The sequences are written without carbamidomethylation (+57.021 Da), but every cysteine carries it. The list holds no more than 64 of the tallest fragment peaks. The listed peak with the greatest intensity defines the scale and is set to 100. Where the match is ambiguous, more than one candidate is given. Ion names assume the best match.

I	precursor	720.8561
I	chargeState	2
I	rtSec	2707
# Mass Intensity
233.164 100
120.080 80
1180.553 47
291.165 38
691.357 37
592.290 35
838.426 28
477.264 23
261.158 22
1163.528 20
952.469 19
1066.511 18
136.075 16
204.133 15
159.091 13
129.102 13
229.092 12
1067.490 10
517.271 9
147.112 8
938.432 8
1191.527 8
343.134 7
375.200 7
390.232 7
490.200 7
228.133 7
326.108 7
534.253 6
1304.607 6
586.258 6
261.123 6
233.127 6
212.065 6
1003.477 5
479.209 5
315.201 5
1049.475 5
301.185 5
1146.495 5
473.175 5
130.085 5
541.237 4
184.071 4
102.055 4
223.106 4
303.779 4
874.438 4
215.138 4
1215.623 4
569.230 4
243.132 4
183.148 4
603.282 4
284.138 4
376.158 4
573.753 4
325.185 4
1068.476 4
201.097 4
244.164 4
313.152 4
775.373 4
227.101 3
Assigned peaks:
* 147.112 = y1
* 204.133 = y2
* 291.165 = y3
* 390.232 = y4
* 477.264 = y5
* 592.290 = y6
* 691.357 = y7
* 838.426 = y8
* 952.469 = y9
* 1066.511 = y10
* 1180.553 = y11
* 261.158 = b2
* 375.200 = b3
* 603.282 = b5
* 129.102 = y1-H2O
* 130.085 = y1-NH3
* 1049.475 = y10-NH3
* 1163.528 = y11-NH3
* 586.258 = b5-NH3
* 233.164 = a2
* 201.097 = internal-NN-CO
* 228.133 = internal-IN
* 229.092 = internal-NN
* 343.134 = internal-NNN
* 376.158 = internal-NNF
* 490.200 = internal-NNNF
* 120.080 = imm F
Assignment: FINNNFVDSVSGK (99%)
PTMs: none
Molecular formula: C64H97N17O21
Intensity explained: 74%
Cleavages seen: 11 of 12
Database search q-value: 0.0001
Neutral mass: 1439.698 Da
Peptide ends: one end was not made by the enzyme
Order taken from the database: F1-I2

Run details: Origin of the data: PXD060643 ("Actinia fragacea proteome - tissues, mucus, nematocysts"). organism=Actinia fragacea. Sample details: extract: SDT buffer protein extract, trypsin digest. The sample was digested using trypsin. MS instrument: Q Exactive HF | fragmentation: HCD.